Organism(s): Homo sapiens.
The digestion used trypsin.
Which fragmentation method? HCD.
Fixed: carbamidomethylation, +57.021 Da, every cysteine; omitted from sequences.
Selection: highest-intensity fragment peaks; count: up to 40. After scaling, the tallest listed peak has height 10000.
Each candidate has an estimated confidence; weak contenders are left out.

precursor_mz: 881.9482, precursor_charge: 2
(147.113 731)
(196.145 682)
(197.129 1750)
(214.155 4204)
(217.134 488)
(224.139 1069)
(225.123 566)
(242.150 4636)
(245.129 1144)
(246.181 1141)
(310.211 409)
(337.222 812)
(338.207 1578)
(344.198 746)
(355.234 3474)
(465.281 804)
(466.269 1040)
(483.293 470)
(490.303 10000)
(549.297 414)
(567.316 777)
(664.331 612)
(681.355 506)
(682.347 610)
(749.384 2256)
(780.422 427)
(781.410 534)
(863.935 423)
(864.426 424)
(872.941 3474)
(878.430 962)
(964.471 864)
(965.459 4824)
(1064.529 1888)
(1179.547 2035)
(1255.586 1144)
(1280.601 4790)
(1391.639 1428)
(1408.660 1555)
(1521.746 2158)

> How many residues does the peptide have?
The peptide is 16 residues long.

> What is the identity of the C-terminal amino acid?
Lysine, written K.

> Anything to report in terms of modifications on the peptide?
Yes, the peptide has deamidation on Q9.

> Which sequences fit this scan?
QLLQTDVSQ(+0.98)GSDPFVK [firm]

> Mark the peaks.
y1: 147.113
a2: 214.155
internal-PF-CO: 217.134
b2-H2O: 224.139
b2-NH3: 225.123
b2: 242.150
internal-PF: 245.129
y2: 246.181
b3-H2O: 337.222
b3-NH3: 338.207
internal-PFV: 344.198
b3: 355.234
b4-H2O: 465.281
b4-NH3: 466.269
b4: 483.293
y4: 490.303
b5-NH3: 567.316
b6-H2O: 681.355
b6-NH3: 682.347
y7: 749.384
b7-H2O: 780.422
b7-NH3: 781.410
prec-H2O++: 872.941
y8: 878.430
y9: 965.459
y10: 1064.529
y11: 1179.547
b12-H2O: 1255.586
y12: 1280.601
y13-NH3: 1391.639
y13: 1408.660
y14: 1521.746

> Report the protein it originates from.
Synaptotagmin-17 (SYT17, Q9BSW7), residues 347 to 362.

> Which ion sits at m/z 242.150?
The peak at m/z 242.150 comes from b2, that is, the first 2 residues (QL), charge 1+.